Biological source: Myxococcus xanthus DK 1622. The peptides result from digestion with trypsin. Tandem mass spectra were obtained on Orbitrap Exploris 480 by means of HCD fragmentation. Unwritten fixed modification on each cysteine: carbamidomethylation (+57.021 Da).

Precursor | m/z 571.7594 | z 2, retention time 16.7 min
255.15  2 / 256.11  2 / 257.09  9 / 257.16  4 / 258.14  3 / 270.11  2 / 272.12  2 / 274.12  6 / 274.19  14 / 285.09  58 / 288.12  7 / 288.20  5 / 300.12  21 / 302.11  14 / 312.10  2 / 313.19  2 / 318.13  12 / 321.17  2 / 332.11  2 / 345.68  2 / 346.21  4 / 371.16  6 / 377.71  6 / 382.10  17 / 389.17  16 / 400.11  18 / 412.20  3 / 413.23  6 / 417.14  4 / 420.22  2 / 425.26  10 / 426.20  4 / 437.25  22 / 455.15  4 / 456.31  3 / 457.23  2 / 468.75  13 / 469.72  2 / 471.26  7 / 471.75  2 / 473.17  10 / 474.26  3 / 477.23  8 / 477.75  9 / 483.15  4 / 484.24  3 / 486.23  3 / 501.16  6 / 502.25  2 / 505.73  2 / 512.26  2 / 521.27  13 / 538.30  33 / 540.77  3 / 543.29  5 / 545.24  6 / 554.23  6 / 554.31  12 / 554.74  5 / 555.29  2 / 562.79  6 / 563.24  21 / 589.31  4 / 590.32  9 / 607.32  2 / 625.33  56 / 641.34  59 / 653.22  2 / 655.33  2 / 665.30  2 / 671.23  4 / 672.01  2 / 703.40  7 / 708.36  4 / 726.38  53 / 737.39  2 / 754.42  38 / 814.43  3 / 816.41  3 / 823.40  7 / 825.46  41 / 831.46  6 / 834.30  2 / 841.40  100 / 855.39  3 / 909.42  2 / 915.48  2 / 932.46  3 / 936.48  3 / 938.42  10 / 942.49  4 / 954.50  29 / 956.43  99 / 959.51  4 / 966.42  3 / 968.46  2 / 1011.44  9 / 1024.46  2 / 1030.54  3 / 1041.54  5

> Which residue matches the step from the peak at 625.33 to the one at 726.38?
With a residue mass of 101.05, threonine (T) matches the gap of 101.05.

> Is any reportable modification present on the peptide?
No, nothing to report.

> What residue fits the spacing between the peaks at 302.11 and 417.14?
The gap comes to 115.03. The residue that fits is aspartate (D), residue mass 115.03.

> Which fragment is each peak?
274.19 [y2], 437.25 [y3], 538.30 [y4], 625.33 [y5], 726.38 [y6], 841.40 [y7], 956.43 [y8], 302.11 [b2], 417.14 [b3], 257.16 [y2-NH3], 420.22 [y3-NH3], 521.27 [y4-NH3], 607.32 [y5-H2O], 708.36 [y6-H2O], 823.40 [y7-H2O], 412.20 [y7-H2O(2+)], 938.42 [y8-H2O], 469.72 [y8-H2O(2+)], 274.12 [a2], 563.24 [precursor-NH3(2+)], 332.11 [internal DDT]

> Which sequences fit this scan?
WDDTSTYVR
Posterior probability: 0.99

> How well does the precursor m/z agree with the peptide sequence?
Calculated m/z 571.7593 implies an error of +0.2 ppm.